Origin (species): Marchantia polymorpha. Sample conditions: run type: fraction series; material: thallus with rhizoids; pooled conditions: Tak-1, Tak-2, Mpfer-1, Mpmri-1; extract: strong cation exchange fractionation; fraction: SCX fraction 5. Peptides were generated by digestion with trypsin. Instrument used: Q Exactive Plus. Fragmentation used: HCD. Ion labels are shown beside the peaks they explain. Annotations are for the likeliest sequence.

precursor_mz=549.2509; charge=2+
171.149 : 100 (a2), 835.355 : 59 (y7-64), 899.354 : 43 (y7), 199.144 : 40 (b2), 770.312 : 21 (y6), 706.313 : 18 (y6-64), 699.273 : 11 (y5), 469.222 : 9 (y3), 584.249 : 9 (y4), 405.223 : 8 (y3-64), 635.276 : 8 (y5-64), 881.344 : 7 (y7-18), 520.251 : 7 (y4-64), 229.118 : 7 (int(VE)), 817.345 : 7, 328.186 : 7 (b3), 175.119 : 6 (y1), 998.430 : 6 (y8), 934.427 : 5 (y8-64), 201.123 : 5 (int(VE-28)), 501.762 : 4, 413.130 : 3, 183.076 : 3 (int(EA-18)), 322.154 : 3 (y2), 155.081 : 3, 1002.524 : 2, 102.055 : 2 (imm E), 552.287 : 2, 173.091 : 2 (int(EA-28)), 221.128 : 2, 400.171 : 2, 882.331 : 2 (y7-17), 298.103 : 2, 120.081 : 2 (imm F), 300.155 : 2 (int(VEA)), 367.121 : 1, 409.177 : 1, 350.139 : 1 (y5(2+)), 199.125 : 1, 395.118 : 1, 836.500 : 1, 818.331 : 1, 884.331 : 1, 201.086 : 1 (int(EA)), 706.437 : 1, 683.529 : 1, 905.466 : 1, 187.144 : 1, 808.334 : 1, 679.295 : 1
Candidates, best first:
#1 VVEADDFM[Oxidation]R (secure, 99%)
Formula: C46H72N12O17S; Calculated mass: 1096.4859 Da; Precursor error: +1.2 ppm; Backbone bonds with an ion: 8 of 8; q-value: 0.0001; Species: Marchantia polymorpha; Neutral mass: 1096.487 Da